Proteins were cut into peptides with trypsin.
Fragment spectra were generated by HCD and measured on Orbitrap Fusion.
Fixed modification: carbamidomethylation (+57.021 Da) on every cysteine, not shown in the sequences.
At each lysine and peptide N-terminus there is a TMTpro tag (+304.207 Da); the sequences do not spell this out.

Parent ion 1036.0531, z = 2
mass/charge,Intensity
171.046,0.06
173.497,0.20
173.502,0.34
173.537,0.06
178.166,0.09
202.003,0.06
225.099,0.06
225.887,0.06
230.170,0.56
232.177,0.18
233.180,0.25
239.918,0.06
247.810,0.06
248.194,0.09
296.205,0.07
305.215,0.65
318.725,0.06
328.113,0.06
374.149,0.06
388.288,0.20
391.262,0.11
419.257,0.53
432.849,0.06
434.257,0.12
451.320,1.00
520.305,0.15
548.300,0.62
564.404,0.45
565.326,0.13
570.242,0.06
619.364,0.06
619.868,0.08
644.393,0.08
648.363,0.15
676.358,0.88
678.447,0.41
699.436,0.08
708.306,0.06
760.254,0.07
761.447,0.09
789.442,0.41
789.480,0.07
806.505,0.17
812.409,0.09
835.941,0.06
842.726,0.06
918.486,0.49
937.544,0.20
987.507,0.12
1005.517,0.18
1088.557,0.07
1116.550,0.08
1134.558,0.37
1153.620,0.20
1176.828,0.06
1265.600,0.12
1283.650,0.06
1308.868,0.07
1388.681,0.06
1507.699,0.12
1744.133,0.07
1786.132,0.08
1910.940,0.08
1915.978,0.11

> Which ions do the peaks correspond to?
451.320 → y1
564.404 → y2
678.447 → y3
806.505 → y4
937.544 → y5
1153.620 → y7
419.257 → b1
548.300 → b2
676.358 → b3
789.442 → b4
918.486 → b5
1005.517 → b6
1134.558 → b7
1265.600 → b8
1507.699 → b10
789.480 → y4-NH3
987.507 → b6-H2O
1116.550 → b7-H2O
391.262 → a1
520.305 → a2
648.363 → a3
761.447 → a4
374.149 → int MQN
305.215 → whole tag

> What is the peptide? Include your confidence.
NEQLESEMQNLK
Probability correct: 0.99

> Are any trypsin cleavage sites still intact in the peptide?
No missed cleavages.

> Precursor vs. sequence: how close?
Using the theoretical m/z of 1036.0529, one obtains an error of +0.2 ppm.

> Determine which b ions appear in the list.
b1, b2, b3, b4, b5, b6, b7, b8 and b10.

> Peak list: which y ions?
y1, y2, y3, y4, y5 and y7.